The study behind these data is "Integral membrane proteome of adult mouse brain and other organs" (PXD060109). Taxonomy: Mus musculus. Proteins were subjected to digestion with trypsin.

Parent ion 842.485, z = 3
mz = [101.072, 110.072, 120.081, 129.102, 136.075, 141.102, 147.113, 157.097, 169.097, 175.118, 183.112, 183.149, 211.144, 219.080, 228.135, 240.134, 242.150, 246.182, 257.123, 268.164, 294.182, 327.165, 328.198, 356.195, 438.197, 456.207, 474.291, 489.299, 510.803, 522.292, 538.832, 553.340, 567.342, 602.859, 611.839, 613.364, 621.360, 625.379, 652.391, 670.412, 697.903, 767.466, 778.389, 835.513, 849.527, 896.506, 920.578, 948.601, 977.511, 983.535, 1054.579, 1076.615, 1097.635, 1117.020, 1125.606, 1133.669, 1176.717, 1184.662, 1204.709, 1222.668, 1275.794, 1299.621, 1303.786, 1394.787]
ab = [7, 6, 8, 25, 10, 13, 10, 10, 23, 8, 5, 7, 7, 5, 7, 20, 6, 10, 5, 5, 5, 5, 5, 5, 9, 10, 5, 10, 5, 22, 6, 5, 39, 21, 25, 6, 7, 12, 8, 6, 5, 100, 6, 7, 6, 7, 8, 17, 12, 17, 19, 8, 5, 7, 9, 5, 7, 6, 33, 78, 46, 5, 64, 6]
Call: GVAGALRPLLQGAVPAASEPPVLDVK
Reliability: very high
Other possibilities: none
Explained intensity: 84% | Bonds covered: 19 of 25 | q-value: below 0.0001 | Order not shown by the fragments: G1-V2, G4-A5, L6-R7, P8-L9, P21-V22, L23-D24
Interpreted peaks:
mz,ion
101.072,immonium Q
129.102,a2
141.102,internal-PA-28
147.113,y1
157.097,b2
169.097,internal-PA
183.149,internal-PL-28
211.144,internal-PL
228.135,b3
240.134,internal-PAA
242.150,internal-LQ
246.182,y2
257.123,internal-QGA
268.164,internal-AVP
294.182,internal-PPV
327.165,internal-PAAS
328.198,a5
356.195,b5
456.207,internal-PAASE
474.291,y4
522.292,internal-PPVLD
538.832,b11(2+)
567.342,b12(2+)
602.859,b13(2+)
611.839,y12(2+)
621.360,internal-PPVLDV
625.379,b7
652.391,b14(2+)
670.412,y6
767.466,y7
835.513,b9
896.506,y8
948.601,b10
983.535,y9
1054.579,y10
1076.615,y21-18(2+)
1125.606,y11
1133.669,b12
1176.717,a13
1204.709,b13
1222.668,y12
1275.794,a14
1303.786,b14